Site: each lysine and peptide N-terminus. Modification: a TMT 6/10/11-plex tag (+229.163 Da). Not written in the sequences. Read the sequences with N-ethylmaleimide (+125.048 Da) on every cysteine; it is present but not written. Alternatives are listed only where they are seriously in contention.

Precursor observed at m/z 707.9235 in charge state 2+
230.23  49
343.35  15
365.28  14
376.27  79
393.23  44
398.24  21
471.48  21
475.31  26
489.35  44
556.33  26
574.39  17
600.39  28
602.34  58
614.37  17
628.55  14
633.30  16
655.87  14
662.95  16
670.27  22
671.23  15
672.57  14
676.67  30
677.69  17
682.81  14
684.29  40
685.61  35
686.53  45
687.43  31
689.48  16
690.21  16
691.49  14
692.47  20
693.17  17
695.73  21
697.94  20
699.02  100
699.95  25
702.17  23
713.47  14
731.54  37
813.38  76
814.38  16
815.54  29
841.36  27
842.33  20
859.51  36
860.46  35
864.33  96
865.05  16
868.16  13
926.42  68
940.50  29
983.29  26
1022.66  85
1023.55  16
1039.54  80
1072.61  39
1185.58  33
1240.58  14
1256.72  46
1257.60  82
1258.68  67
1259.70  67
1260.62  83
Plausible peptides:
#1 YYQELLK [99%]
Calculated mass: 1413.8273 Da; Intensity explained: 38%; Cleavages seen: 6 of 6; Taxon: Mus musculus; Observed mass: 1413.832 Da; Order taken from the database: none
Fragment ions: 365.28 (a1) | 376.27 (y1) | 393.23 (b1) | 489.35 (y2) | 556.33 (b2) | 602.34 (y3) | 684.29 (b3) | 699.02 (prec-H2O^2) | 713.47 (y4-H2O) | 731.54 (y4) | 813.38 (b4) | 814.38 (b4 13C) | 859.51 (y5) | 926.42 (b5) | 1022.66 (y6) | 1023.55 (y6 13C) | 1039.54 (b6)

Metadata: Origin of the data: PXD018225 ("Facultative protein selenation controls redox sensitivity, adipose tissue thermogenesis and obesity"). Sample: Mus musculus. Proteolytic enzyme: trypsin. The peptide ions were fragmented by CID; the mass spectrometer was LTQ Orbitrap Velos. MS2 resolution: low (0.5 m/z tolerance).